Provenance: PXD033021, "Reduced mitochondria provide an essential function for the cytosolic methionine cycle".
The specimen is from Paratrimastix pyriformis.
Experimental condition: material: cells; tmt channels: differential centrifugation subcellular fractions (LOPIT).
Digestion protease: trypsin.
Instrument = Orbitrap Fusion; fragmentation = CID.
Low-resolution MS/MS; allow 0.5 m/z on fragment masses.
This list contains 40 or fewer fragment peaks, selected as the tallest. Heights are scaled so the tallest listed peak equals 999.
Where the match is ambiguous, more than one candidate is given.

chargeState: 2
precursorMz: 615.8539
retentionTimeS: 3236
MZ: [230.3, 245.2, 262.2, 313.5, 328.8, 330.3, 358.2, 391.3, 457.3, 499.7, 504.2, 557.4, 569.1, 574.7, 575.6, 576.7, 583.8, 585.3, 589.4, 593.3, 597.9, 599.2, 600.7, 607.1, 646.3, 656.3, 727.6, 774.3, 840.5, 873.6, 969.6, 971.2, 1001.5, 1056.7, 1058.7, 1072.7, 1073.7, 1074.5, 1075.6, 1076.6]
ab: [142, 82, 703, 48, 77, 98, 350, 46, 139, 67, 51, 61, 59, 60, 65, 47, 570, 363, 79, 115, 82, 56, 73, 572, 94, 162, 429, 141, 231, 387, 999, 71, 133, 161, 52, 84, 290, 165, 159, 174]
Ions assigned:
  262.2 y2 +SR
  391.3 y3 +E
  504.2 y4 +I
  646.3 y6 +AA
  774.3 y7 +Q
  873.6 y8 +V
  358.2 b1 +(tmt)-Q
  457.3 b2 +V
  585.3 b3 +Q
  656.3 b4 +A
  727.6 b5 +A
  840.5 b6 +I
  969.6 b7 +E
  1056.7 b8 +S
  245.2 y2-NH3
  330.3 a1
  607.1 prec-H2O++
Top candidate: (tmt)-QVQAAIESR
Conf.: confident
Mods: a TMT 6/10/11-plex tag on the N-terminus | Calculated monoisotopic mass: 1229.6931 Da | Precursor mass error: +0.1 ppm | Species: Paratrimastix pyriformis | Neutral mass: 1229.693 Da | Order not fixed by the main ion series: none